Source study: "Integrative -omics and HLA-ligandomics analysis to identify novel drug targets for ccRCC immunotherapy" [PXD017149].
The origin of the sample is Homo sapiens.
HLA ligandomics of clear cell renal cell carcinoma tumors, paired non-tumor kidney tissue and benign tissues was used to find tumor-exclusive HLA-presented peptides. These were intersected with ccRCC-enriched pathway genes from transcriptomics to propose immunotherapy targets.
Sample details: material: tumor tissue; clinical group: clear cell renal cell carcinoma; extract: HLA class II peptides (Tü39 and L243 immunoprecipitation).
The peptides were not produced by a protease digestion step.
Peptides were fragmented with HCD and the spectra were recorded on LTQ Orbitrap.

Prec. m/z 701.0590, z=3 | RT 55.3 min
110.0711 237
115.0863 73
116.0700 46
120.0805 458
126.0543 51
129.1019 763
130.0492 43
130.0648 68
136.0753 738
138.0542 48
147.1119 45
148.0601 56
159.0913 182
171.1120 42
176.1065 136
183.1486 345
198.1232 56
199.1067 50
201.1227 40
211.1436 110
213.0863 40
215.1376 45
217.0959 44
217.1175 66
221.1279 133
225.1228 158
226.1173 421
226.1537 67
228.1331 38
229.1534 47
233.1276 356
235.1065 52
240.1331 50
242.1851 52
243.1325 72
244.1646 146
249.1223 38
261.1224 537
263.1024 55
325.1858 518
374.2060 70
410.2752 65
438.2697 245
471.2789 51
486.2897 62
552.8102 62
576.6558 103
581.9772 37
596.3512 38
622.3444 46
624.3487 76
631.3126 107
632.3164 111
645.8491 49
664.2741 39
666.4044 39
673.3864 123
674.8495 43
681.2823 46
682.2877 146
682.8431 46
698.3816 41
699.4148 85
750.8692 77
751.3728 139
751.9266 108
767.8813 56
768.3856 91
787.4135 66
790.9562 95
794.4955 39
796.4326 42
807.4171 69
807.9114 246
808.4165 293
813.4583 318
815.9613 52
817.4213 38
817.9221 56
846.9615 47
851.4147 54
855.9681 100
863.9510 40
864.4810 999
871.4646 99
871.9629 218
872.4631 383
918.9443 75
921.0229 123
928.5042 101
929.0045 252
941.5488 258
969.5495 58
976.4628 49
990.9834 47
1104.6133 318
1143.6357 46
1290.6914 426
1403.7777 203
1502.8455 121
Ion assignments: y1 148.0601; y4 486.2897; y6 699.4148; y7 813.4583; y8 941.5488; y8++ 471.2789; y9 1104.6133; y9++ 552.8102; y10 1290.6914; y10++ 645.8491; y11 1403.7777; y12 1502.8455; y12++ 751.9266; y13++ 815.9613; y14++ 864.4810; y14+++ 576.6558; y15++ 921.0229; y16++ 969.5495; b2 261.1224; b3 374.2060; b6 698.3816; y1-H2O 130.0492; y7-NH3 796.4326; y14-NH3++ 855.9681; a2 233.1276; internal-PQV 325.1858; internal-IPQV 438.2697; internal-PQVIW 624.3487; internal-PQVIWY 787.4135; immonium Y 136.0753; immonium W 159.0913
Interpretation: YPIPQVIWYKNGRPLKE
Reliability: confident, 99%
Modifications: none; Formula: C101H153N25O24; Calculated mass: 2100.1520 Da; Precursor error: +1.5 ppm; From protein: Cell surface glycoprotein MUC18 (MCAM, P43121); Taxon: Homo sapiens; Measured neutral mass: 2100.155 Da